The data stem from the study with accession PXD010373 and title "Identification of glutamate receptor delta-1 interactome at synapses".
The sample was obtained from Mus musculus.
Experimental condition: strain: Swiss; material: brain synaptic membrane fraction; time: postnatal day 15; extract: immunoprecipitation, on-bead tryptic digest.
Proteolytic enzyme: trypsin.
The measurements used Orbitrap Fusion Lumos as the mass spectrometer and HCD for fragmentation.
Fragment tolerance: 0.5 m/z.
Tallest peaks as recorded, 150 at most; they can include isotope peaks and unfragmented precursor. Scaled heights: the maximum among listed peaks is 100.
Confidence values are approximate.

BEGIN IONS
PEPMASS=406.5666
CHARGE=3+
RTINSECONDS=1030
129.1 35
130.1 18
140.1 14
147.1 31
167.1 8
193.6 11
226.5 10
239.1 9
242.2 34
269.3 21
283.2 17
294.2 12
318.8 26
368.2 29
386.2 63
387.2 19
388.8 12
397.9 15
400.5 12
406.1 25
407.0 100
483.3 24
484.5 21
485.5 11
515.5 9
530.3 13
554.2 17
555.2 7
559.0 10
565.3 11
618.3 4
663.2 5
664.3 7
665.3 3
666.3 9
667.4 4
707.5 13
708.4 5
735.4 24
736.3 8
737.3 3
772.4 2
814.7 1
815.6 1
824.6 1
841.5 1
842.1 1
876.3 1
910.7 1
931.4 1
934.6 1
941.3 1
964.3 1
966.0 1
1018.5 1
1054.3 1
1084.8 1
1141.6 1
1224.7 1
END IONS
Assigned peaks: y4²⁺ = 193.6, y5²⁺ = 242.2, b5²⁺ = 283.2, b7²⁺ or y4-H2O = 368.2, y4 = 386.2, y4 13C = 387.2, y5 = 483.3, y10²⁺ = 530.3, y6 = 554.2, y6 13C = 555.2, y11²⁺ = 559.0, b5 = 565.3, b6 = 664.3, b6 13C = 665.3, b7 = 735.4, b7 13C = 736.3
Leading candidate: TGHRIVAPPGGR, 0.99
Mods: none | Precursor error: -0.8 ppm | Matched intensity: 40% | Bonds covered: 6 of 11 | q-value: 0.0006 | Source protein: Dihydropyrimidinase-related protein 1 (Crmp1, P97427) | Residues: 554-565 | Order not shown by the fragments: H3-I5, P9-R12